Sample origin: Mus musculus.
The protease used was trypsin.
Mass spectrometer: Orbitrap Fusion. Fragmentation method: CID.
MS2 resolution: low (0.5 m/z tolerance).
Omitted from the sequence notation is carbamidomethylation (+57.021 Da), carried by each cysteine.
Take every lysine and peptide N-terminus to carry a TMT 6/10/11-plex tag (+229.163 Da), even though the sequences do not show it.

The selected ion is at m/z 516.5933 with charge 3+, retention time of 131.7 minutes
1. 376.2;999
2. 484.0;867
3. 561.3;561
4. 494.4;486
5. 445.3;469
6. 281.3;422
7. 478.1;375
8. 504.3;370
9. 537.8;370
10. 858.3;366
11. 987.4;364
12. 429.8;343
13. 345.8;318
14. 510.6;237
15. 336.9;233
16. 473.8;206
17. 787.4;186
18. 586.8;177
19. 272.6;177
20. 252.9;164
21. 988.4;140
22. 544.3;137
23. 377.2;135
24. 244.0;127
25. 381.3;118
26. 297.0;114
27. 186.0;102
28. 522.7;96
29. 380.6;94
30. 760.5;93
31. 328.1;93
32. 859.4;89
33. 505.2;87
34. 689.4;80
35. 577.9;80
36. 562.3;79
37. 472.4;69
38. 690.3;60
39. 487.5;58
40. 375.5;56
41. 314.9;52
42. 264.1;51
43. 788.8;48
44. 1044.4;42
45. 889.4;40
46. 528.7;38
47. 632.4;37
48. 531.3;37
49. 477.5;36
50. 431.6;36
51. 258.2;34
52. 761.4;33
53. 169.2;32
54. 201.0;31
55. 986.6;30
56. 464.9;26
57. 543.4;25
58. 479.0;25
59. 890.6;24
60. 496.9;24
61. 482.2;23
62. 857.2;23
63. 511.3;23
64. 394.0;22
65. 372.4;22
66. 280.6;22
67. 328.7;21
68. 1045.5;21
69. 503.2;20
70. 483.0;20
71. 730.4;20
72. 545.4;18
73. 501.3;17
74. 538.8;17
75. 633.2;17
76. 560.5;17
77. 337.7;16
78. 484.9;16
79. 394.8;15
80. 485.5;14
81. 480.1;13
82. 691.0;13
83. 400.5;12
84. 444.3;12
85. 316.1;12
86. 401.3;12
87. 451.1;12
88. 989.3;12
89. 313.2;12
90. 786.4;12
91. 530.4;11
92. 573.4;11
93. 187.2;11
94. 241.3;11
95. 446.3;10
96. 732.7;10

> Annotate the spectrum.
376.2: y1 | 484.0: precursor-H3PO4³⁺ | 561.3: y3 | 494.4: b6²⁺ | 445.3: b6-H3PO4²⁺ | 281.3: y3²⁺ | 504.3: y2 | 537.8: b8-H3PO4²⁺ | 858.3: b5 | 987.4: b6 | 429.8: b5²⁺ | 345.8: y4²⁺ | 510.6: precursor-H2O³⁺ | 336.9: y4-H2O²⁺ | 473.8: b7-H3PO4²⁺ | 787.4: b4 | 586.8: b8²⁺ or y8²⁺ | 252.9: y2²⁺ | 988.4: b6 M+1 | 544.3: y3-NH3 or b2 | 381.3: y5²⁺ | 522.7: b7²⁺ | 380.6: b5-H3PO4²⁺ | 859.4: b5 M+1 | 505.2: y2 M+1 | 689.4: b4-H3PO4 | 562.3: y3 M+1 | 1044.4: b7 | 889.4: b6-H3PO4 | 632.4: b3-H3PO4 | 543.4: y3-H2O | 890.6: b6-H3PO4 M+1 | 1045.5: b7 M+1 | 633.2: b3-H3PO4 M+1

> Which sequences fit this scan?
* FS(ph)WGAEGQK [99%]

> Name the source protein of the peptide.
Isoform 4 of Myelin basic protein (Mbp, P04370-4), residues 138 to 146 (shared; other genes: 1).

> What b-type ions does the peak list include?
b4, b5, b6 and b7.

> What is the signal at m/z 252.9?
That peak, m/z 252.9, is y2²⁺: the last 2 residues (QK), charge 2+.